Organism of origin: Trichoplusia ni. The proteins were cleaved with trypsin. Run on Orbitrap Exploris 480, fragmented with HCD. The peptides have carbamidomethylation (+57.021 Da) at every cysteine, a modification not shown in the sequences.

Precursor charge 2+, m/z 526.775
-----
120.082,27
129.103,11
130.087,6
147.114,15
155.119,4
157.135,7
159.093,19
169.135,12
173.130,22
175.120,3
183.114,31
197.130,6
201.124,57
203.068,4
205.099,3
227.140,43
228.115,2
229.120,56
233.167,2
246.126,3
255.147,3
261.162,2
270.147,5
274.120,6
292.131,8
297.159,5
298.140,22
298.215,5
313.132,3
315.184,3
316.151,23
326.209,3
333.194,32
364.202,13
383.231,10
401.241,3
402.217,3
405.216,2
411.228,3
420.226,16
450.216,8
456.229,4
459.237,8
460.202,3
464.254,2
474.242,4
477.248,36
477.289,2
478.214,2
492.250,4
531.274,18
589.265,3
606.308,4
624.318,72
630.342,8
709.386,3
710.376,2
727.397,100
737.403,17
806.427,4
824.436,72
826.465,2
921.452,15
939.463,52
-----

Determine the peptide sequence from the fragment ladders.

Neutral precursor mass: 1051.535 Da, from m/z 526.775 at charge 2+.

y ions: C-terminus first, starting mass water plus a proton (19.018):
y1 147.114: +128.096 = K
y2 333.194: +186.080 = W
y3 420.226: +87.032 = S
y4 477.248: +57.022 = G
y5 624.318: +147.070 = F
y6 737.403: +113.085 = L/I
y7 824.436: +87.033 = S
y8 939.463: +115.027 = D
MH+ minus the last y ion: 113.08 = L/I

b ions in order from the N-terminus, measured from a proton (1.007):
b2 229.120: +228.113 = perhaps D + L/I, or E + V, or M + P (order unknown)
b3 316.151: +87.031 = S

Record: peptide LDSLFGSWK, matched; mass 1051.534 Da, calculated. These steps cannot tell L from I.

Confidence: 99%
Annotation: 147.114 (y1), 333.194 (y2), 420.226 (y3), 477.248 (y4), 624.318 (y5), 737.403 (y6), 824.436 (y7), 939.463 (y8), 229.120 (b2), 316.151 (b3), 129.103 (y1-H2O), 130.087 (y1-NH3), 315.184 (y2-H2O), 402.217 (y3-H2O), 459.237 (y4-H2O), 606.308 (y5-H2O), 806.427 (y7-H2O), 921.452 (y8-H2O), 298.140 (b3-H2O), 411.228 (b4-H2O), 201.124 (a2), 203.068 (internal DS), 205.099 (internal FG), 233.167 (internal LF-CO), 246.126 (internal SW-CO), 261.162 (internal LF), 274.120 (internal SW), 292.131 (internal FGS), 405.216 (internal SLFG), 478.214 (internal FGSW), 120.082 (Imm-F), 159.093 (Imm-W)